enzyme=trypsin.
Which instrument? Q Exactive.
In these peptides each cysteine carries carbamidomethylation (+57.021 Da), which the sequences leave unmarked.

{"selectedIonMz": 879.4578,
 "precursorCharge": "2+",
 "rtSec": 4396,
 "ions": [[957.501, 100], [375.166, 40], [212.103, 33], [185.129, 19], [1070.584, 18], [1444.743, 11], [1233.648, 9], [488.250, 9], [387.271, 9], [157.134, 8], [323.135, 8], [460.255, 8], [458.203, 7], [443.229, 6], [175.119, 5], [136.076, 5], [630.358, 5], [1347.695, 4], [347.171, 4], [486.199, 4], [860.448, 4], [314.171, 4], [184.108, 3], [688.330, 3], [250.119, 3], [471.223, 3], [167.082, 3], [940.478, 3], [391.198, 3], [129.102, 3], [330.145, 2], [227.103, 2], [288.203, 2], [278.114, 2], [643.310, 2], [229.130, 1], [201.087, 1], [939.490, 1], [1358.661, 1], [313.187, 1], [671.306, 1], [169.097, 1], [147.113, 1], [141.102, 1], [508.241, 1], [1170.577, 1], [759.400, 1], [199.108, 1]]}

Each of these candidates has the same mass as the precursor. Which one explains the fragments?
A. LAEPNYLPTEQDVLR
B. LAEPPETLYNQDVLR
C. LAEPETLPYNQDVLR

Candidate A.

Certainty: near certain
Peak identities:
y1 175.119
y2 288.203
y3 387.271
y5 630.358
y6 759.400
y7 860.448
y8 957.501
y9 1070.584
y10 1233.648
y11 1347.695
y12 1444.743
b2 185.129
b3 314.171
b6 688.330
y8-H2O 939.490
y8-NH3 940.478
b5-NH3 508.241
b6-NH3 671.306
a2 157.134
int(PN-CO) 184.108
int(PT) 199.108
int(AE) 201.087
int(PN) 212.103
int(EP) 227.103
int(NY-CO) 250.119
int(NY) 278.114
int(PNY) 375.166
int(NYL) 391.198
int(PNYL) 488.250
immonium Y 136.076